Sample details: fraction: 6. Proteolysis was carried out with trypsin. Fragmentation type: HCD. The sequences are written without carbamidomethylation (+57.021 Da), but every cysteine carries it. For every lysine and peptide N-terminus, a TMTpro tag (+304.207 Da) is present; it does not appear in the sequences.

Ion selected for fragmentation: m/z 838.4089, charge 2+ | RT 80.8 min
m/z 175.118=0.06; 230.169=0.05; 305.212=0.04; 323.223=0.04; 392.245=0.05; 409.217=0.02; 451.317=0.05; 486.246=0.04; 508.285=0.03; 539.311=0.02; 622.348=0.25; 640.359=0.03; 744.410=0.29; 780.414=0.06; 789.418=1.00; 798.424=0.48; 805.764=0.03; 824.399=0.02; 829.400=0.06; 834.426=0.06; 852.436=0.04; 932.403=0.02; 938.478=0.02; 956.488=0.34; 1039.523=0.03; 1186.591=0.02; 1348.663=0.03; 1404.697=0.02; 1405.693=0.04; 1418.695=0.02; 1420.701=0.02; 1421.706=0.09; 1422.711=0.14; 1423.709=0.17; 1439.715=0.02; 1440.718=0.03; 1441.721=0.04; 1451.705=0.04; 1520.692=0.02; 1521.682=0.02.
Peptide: SFT(+79.97)PDHVVYAR
Confidence: very strong
Elemental formula: C67[13C]7H112N17[15N]2O23P; Mass error: -3.5 ppm; Explained intensity: 61%; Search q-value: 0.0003; Measured neutral mass: 1674.803 Da; Order not fixed by the main ion series: P4-D5, H6-V7, Y9-A10
Peaks accounted for: 175.118 -> y(1), 409.217 -> y(3), 508.285 -> y(4), 744.410 -> y(6), 956.488 -> y(8), 392.245 -> b(1), 539.311 -> b(2), 932.403 -> b(5), 938.478 -> y(8)-H2O, 1039.523 -> y(9)-H3PO4, 1186.591 -> y(10)-H3PO4, 622.348 -> b(3)-H3PO4, 834.426 -> b(5)-H3PO4, 486.246 -> b(6)-H3PO4++, 789.418 -> p-H3PO4++, 829.400 -> p-H2O++, 305.212 -> tag ion